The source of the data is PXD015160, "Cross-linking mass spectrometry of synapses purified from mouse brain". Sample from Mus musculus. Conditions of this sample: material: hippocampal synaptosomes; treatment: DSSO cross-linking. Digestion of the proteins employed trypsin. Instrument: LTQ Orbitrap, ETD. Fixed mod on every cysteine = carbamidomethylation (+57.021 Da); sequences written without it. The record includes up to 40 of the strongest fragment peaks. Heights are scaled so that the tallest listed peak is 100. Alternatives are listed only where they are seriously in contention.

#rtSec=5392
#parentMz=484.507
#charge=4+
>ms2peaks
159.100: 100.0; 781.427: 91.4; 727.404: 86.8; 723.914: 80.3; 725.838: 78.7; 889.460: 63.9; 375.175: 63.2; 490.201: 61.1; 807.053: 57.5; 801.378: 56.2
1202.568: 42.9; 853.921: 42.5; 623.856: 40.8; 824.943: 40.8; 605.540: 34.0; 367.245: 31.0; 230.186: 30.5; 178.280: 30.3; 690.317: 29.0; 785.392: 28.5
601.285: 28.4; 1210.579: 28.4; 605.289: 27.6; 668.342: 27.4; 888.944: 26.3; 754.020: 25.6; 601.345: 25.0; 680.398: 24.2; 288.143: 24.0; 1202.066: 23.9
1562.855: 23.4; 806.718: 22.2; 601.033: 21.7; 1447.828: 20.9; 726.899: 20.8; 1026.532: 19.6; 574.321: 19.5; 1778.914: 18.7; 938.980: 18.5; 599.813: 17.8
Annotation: 159.100 = z1, 230.186 = c2, 288.143 = z2, 367.245 = c3, 375.175 = z3, 490.201 = z4, 574.321 = c10²⁺, 599.813 = z11²⁺, 601.345 = c5, 623.856 = c11²⁺, 668.342 = z12²⁺, 680.398 = c12²⁺, 690.317 = z6, 723.914 = c13²⁺, 781.427 = c14²⁺, 785.392 = z14²⁺, 824.943 = c15²⁺, 853.921 = z15²⁺, 889.460 = c16²⁺
Matches:
* VLHSFHAQLPVLSDSER [99%]
Formula: C86H135N25O26
Calculated mass: 1934.0010 Da
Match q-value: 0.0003
Source protein: Nuclear pore complex protein Nup88 (Nup88, Q8CEC0)
Location: 655-671
Taxon: Mus musculus
Order not fixed by the main ion series: V1-L2, S4-F5, A7-P10